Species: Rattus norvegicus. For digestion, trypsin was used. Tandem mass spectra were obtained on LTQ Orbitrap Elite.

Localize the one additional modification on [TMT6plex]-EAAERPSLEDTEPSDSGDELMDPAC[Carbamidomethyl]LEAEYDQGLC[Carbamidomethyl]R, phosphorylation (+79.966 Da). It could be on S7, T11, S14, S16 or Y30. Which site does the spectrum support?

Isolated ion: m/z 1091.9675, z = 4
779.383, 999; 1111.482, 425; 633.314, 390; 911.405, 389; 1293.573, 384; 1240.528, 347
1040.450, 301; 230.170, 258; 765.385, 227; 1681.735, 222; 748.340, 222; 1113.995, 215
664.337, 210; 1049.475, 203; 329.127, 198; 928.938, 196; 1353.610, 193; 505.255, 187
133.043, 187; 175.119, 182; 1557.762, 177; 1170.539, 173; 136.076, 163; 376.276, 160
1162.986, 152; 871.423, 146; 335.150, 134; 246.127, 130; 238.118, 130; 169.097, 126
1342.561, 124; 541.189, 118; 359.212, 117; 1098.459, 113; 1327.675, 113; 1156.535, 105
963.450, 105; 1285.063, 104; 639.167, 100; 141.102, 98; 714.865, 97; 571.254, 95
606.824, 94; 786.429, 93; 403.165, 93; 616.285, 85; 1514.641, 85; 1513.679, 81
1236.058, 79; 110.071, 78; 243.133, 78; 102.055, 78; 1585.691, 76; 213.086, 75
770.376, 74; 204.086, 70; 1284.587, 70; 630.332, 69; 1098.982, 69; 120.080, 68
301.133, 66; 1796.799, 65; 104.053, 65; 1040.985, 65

S16 fits b14^2+ at 871.423 and b15^2+ at 928.938; the alternative, S14, fails to. Ion(s) b12^2+ at 779.383, b15^2+ at 928.938 and b12 at 1557.762: match for S16, no match for T11. Agreement with b10^2+ at 664.337, b12^2+ at 779.383 and b15^2+ at 928.938 is found for S16 but not for S7. The modification is assigned to S16: [TMT6plex]-EAAERPSLEDTEPSDS[Phospho]GDELMDPAC[Carbamidomethyl]LEAEYDQGLC[Carbamidomethyl]R.

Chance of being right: 95%
Fragment annotation: 102.06: imm E, 104.05: imm M, 133.04: imm C(cam), 136.08: imm Y, 141.10: int PA-CO, 169.10: int PA, 175.12: y1, 213.09: int DP, 230.17: tag ion, 243.13: int LE, 329.13: int PAC[Carbamidomethyl], 335.15: y2, 359.21: b1, 403.17: int C[Carbamidomethyl]LE, 505.26: y4, 571.25: int PAC[Carbamidomethyl]LE, 606.82: b9^2+, 616.29: y5-NH3, 630.33: b4, 633.31: y5, 639.17: int PSDS[Phospho]GD, 664.34: b10^2+, 714.87: b11^2+, 748.34: y6, 770.38: b12-H2O^2+, 779.38: b12^2+, 786.43: b5, 871.42: b14^2+, 911.41: y7, 928.94: b15^2+, 963.45: b16-H3PO4^2+, 1040.45: y8, 1049.48: b18-H3PO4^2+, 1098.46: b18^2+, 1111.48: y9, 1114.00: b19-H3PO4^2+, 1162.99: b19^2+, 1170.54: b20-H3PO4^2+, 1236.06: b21-H3PO4^2+, 1240.53: y10, 1293.57: b22-H3PO4^2+, 1327.68: b10, 1342.56: b22^2+, 1353.61: y11, 1557.76: b12, 1681.74: y14